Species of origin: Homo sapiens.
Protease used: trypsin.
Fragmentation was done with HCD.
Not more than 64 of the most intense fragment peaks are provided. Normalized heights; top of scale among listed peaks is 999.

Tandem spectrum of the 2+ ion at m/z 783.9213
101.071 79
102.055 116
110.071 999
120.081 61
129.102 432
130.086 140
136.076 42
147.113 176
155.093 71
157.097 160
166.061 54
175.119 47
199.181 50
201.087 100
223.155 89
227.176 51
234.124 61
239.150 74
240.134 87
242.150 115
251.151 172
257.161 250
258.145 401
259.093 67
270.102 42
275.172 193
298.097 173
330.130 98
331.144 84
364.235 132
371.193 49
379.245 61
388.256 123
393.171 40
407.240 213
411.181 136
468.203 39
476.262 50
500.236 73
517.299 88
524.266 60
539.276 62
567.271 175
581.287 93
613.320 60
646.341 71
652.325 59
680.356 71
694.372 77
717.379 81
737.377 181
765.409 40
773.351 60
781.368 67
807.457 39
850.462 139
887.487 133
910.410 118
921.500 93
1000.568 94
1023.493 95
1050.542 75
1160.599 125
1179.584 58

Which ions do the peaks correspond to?
y1 +K 147.113, y2 +Q 275.172, y3 +I 388.256, y4 +E 517.299, y5 +E 646.341, y6 +A 717.379, y8 +GL 887.487, y9 +L 1000.568, y10 +C[Carbamidomethyl] 1160.599, b1 +[Carbamyl]-I 157.097, b3 +LH 407.240, b4 +C[Carbamidomethyl] 567.271, b5 +L 680.356, b6 +G 737.377, b7 +L 850.462, b8 +A 921.500, b9 +E 1050.542, b10 +E 1179.584, y1-NH3 130.086, y2-H2O 257.161, y2-NH3 258.145, b10-H2O^2 581.287, a1 129.102, a3 379.245, a4 539.276, internal AE 201.087, internal LH-CO 223.155, internal IQ 242.150, internal LH 251.151, internal EE 259.093, internal HC[Carbamidomethyl]-CO 270.102, internal HC[Carbamidomethyl] 298.097, internal AEE 330.130, internal C[Carbamidomethyl]LG 331.144, internal EIQ 371.193, internal LHC[Carbamidomethyl] 411.181, internal HC[Carbamidomethyl]LG 468.203, internal EEIQ 500.236, internal LHC[Carbamidomethyl]L 524.266, immonium Q 101.071, immonium E 102.055, immonium H 110.071

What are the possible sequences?
[Carbamyl]-ILHC[Carbamidomethyl]LGLAEEIQK (almost certain, 99%)

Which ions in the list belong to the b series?
b1, b3, b4, b5, b6, b7, b8, b9 and b10.

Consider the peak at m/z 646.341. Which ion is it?
That's y5 at m/z 646.341, in other words the last 5 residues (EEIQK), charge 1+.

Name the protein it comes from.
Biliverdin reductase A (BLVRA, P53004), residues 278 to 290.

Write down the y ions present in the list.
y1, y2, y3, y4, y5, y6, y8, y9 and y10.